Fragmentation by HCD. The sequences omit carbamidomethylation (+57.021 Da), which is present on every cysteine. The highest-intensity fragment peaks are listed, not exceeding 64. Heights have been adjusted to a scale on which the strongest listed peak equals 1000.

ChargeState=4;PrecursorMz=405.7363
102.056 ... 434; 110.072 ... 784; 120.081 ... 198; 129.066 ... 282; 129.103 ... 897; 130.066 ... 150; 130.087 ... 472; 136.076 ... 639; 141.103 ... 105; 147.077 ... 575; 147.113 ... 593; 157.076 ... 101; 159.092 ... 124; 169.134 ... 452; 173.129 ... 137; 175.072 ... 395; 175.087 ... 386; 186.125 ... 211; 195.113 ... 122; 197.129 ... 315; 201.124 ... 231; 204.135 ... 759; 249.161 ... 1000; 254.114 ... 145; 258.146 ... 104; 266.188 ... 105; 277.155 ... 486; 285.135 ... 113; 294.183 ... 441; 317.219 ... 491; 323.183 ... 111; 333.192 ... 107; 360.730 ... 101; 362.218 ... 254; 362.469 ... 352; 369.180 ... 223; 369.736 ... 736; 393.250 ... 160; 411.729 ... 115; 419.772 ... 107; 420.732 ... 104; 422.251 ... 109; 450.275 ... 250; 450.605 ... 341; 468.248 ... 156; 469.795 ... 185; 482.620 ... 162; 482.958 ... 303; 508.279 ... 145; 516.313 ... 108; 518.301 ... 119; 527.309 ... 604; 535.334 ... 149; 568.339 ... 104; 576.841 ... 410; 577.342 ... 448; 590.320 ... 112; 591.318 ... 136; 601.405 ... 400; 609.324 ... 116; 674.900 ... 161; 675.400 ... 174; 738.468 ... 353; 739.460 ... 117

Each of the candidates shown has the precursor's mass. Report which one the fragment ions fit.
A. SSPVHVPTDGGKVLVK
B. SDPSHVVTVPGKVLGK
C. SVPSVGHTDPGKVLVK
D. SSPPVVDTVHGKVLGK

Pick D, SSPPVVDTVHGKVLGK. Matching b and y ions: 5 for A, 4 for B, 1 for C and 15 for D.

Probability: 99%
Ions assigned: 110.072 imm(H); 129.103 y1-H2O; 130.087 y1-NH3; 147.077 a2; 147.113 y1; 169.134 internal PV-CO; 173.129 internal TV-CO; 175.072 b2; 186.125 y2-H2O; 195.113 internal PP; 197.129 internal PV; 201.124 internal TV; 204.135 y2; 254.114 b3-H2O; 294.183 internal PPV; 317.219 y3; 323.183 internal HGK; 362.218 y14^4+; 362.469 y14^4+ 13C; 369.180 b4; 369.736 y7^2+; 393.250 internal PPVV; 422.251 internal VHGK; 450.275 y13^3+; 450.605 y13^3+ 13C; 468.248 b5; 469.795 y9^2+; 482.620 y14^3+; 508.279 internal PPVVD; 518.301 y10-H2O^2+; 527.309 y10^2+; 576.841 y11^2+; 577.342 y11^2+ 13C; 601.405 y6; 609.324 internal PPVVDT; 674.900 y13^2+; 675.400 y13^2+ 13C; 738.468 y7